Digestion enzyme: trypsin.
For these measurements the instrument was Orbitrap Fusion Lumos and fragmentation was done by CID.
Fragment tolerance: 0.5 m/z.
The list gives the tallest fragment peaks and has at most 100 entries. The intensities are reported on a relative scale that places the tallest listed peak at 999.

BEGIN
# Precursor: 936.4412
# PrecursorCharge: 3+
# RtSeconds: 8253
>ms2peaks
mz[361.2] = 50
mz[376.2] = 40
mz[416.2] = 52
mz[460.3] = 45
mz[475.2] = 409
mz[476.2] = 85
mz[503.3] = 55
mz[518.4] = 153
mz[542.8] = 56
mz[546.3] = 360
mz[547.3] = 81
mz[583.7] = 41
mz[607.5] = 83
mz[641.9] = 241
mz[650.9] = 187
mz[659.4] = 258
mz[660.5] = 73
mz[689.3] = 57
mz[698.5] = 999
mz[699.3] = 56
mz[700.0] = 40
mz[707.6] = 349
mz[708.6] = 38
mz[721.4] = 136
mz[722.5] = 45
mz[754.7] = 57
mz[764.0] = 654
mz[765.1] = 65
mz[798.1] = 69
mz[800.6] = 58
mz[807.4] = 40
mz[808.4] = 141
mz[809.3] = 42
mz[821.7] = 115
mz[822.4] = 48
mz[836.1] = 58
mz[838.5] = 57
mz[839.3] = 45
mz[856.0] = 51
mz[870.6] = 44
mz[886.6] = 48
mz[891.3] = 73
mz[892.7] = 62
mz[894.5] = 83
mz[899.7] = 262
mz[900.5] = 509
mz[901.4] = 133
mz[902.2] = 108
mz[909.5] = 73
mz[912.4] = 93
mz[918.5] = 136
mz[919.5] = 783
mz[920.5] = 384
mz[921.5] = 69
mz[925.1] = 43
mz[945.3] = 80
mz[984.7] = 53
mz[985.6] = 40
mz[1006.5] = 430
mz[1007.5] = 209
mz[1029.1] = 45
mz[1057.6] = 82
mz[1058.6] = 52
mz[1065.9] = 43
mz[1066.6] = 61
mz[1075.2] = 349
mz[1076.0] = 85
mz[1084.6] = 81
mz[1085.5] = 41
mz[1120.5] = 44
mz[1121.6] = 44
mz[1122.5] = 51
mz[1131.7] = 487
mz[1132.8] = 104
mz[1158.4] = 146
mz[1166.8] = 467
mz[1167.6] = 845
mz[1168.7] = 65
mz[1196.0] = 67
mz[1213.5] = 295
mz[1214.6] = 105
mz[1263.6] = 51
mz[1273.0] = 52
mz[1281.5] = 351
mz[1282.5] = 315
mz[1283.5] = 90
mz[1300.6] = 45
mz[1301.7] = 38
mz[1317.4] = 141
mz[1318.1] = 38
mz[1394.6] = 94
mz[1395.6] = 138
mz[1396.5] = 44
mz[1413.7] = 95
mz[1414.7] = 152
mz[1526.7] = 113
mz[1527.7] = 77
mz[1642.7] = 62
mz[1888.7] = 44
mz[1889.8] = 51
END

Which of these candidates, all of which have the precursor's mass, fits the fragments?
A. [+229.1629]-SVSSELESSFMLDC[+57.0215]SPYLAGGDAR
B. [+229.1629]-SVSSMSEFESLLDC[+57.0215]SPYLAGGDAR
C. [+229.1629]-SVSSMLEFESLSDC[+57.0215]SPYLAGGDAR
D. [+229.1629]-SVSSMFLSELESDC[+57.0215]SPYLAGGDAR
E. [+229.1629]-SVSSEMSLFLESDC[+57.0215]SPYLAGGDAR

Chosen: B ([+229.1629]-SVSSMSEFESLLDC[+57.0215]SPYLAGGDAR). Series b and y, matched ions: 18 for A, 24 for B, 16 for C, 17 for D and 15 for E.

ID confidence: almost certain
Peak assignments: {"919.5": "y9", "764.0": "b12^2+", "1131.7": "b18^2+", "1166.8": "b19^2+", "1006.5": "y10", "475.2": "y5", "920.5": "y9 iso1", "546.3": "y6", "1281.5": "y12 or b22^2+", "707.6": "b11^2+", "1075.2": "b17^2+", "1213.5": "b9", "659.4": "y7", "1007.5": "y10 iso1", "650.9": "b10^2+", "1317.4": "b23^2+", "808.4": "b6", "1395.6": "b11-18", "721.4": "b5", "821.7": "b13^2+", "1526.7": "b12", "1214.6": "b9 iso1", "1413.7": "b11", "1394.6": "y13", "476.2": "y5 iso1", "607.5": "b9^2+", "547.3": "y6 iso1", "1084.6": "b8", "945.3": "b15^2+", "1527.7": "b12 iso1", "660.5": "y7 iso1", "798.1": "y15^2+", "503.3": "b3", "984.7": "b16-18^2+", "416.2": "b2", "1263.6": "y12-18", "361.2": "y3", "822.4": "y8", "1300.6": "b10", "722.5": "b5 iso1", "1396.5": "b11-18 iso1", "809.3": "b6 iso1", "1085.5": "b8 iso1", "583.7": "y11^2+", "1301.7": "b10 iso1"}